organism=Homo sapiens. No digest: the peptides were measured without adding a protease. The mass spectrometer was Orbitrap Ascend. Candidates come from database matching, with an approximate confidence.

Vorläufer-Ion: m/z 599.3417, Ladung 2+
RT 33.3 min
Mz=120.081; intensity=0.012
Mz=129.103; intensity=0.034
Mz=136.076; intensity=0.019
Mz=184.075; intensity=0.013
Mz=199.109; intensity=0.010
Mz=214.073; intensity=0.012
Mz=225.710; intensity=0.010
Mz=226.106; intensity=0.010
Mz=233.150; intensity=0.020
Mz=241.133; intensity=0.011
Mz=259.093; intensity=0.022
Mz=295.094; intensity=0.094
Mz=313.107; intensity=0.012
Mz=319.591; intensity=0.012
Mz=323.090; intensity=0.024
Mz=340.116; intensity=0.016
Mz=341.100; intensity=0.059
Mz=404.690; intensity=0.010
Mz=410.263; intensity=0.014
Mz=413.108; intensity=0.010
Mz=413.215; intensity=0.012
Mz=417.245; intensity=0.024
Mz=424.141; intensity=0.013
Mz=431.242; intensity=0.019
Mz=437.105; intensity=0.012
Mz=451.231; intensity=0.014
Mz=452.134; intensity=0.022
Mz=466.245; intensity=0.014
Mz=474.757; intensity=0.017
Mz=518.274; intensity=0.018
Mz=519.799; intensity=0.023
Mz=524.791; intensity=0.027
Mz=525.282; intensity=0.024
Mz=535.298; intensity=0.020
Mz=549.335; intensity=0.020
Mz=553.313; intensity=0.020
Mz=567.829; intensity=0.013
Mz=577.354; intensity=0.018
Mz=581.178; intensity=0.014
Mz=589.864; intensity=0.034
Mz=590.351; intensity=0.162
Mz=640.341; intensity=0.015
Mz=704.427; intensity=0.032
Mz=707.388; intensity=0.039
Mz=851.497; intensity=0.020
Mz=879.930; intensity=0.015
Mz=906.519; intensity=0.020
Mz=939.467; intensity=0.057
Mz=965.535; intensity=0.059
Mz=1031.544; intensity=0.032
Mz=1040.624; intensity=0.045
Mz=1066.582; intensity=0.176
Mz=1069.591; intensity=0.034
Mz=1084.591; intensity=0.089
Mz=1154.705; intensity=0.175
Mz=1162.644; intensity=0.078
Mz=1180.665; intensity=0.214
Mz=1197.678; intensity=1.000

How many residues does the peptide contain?
The peptide is 9 residues long.

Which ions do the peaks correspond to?
120.081 F immonium
136.076 Y immonium
233.150 y2
417.245 b6-H2O 2+
431.242 b3-NH3
474.757 b7-NH3 2+
524.791 b8-H2O 2+
525.282 b8-NH3 2+
535.298 y8 2+
590.351 p-H2O 2+
704.427 b5
851.497 b6
906.519 y7
965.535 b7
1066.582 b8
1069.591 y8
1197.678 p

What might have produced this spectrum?
  KYRQKFNTL (0.99)

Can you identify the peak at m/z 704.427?
For m/z 704.427, the assignment is b5: the first 5 residues (KYRQK), charge 1+.

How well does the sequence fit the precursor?
Using the theoretical m/z of 599.3406, one obtains an error of +1.9 ppm.